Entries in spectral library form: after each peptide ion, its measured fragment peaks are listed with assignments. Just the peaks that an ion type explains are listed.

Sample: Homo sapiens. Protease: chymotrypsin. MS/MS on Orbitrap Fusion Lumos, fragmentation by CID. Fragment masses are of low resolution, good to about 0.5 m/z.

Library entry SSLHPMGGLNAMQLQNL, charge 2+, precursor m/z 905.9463
356.24 / 6.7 <y3-H2O>
374.13 / 6.6 <y3>
425.32 / 5.7 <b4>
487.31 / 10.3 <y4>
597.40 / 5.8 <y5-H2O>
615.37 / 13.0 <y5>
653.38 / 9.9 <b6>
663.02 / 8.6 <b13++>
710.53 / 11.3 <b7 or b14-H2O++>
719.35 / 10.9 <b14++>
746.43 / 8.8 <y6>
783.41 / 39.6 <b15++>
817.52 / 10.0 <y7>
818.84 / 6.6 <y15++>
840.69 / 100.0 <b16++>
880.53 / 16.3 <b9>
881.51 / 6.7 <b9 isotope>
897.27 / 38.1 <prec-H2O++>
994.55 / 14.6 <b10>
995.64 / 8.1 <b10 isotope>
1065.56 / 21.6 <b11>
1066.55 / 10.5 <b11 isotope>
1158.62 / 6.9 <y11>
1196.59 / 36.0 <b12>
1197.61 / 21.2 <b12 isotope>
1324.64 / 35.2 <b13>
1325.64 / 23.0 <b13 isotope>
1386.69 / 13.5 <y13>
1387.83 / 8.6 <y13 isotope>
1437.74 / 40.5 <b14>
1438.70 / 26.9 <b14 isotope>
1565.83 / 9.7 <b15>
1566.74 / 7.6 <b15 isotope>
Confidence: near certain, 99%

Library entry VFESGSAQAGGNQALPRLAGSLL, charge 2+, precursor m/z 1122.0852
826.59 / 100.0 <y8>
827.58 / 39.6 <y8 isotope>
859.51 / 9.2 <b9-H2O>
860.54 / 10.4 <b9-NH3>
877.49 / 13.3 <b9>
934.78 / 9.9 <y20++ or b10>
939.65 / 15.1 <y9>
991.54 / 36.9 <b11>
1010.70 / 11.7 <y10>
1056.87 / 34.2 <b22++>
1105.62 / 25.7 <b12>
1304.71 / 11.4 <b14>
1366.81 / 14.9 <y14>
1367.83 / 13.0 <y14 isotope>
1399.70 / 15.4 <b15-H2O>
1400.68 / 21.6 <b15-NH3>
1401.70 / 11.1 <b15-NH3 isotope>
1417.72 / 42.9 <b15>
1418.75 / 33.9 <b15 isotope>
1437.88 / 9.2 <y15>
Confidence: near certain, 99%